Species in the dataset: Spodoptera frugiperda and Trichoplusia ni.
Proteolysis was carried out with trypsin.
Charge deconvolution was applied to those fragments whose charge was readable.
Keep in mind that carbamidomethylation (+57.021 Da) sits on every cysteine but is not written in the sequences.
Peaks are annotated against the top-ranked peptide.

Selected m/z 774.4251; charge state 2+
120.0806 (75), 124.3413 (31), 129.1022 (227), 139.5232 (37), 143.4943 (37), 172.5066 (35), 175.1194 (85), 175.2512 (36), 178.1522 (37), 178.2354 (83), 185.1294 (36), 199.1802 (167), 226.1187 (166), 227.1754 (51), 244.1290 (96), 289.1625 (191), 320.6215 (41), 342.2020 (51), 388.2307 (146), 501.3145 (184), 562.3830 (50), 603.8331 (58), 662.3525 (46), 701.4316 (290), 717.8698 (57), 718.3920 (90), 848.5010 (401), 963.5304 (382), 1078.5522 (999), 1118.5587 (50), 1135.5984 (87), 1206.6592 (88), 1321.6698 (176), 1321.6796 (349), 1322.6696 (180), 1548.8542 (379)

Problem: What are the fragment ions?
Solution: {"y1": 175.1194, "y3": 289.1625, "y4": 388.2307, "y5": 501.3145, "y7": 701.4316, "y8": 848.5010, "y9": 963.5304, "y10": 1078.5522, "y11": 1206.6592, "y11^2": 603.8331, "y12": 1321.6698, "b2": 227.1754, "b3": 342.2020, "a2": 199.1802, "internal-DK": 244.1290, "F immonium": 120.0806, "y12 13C": 1322.6696}

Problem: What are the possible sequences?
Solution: ILDKDDFSIIVGGR [very high, 99%]

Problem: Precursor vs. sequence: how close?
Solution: m/z (calc) = 774.4250; error = +0.1 ppm.

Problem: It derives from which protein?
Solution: Semaphorin-1A-like (LOC118277937, A0A9R0DXK2, Spodoptera frugiperda), residues 50 to 63 (not unique: other genes encoding it, 2).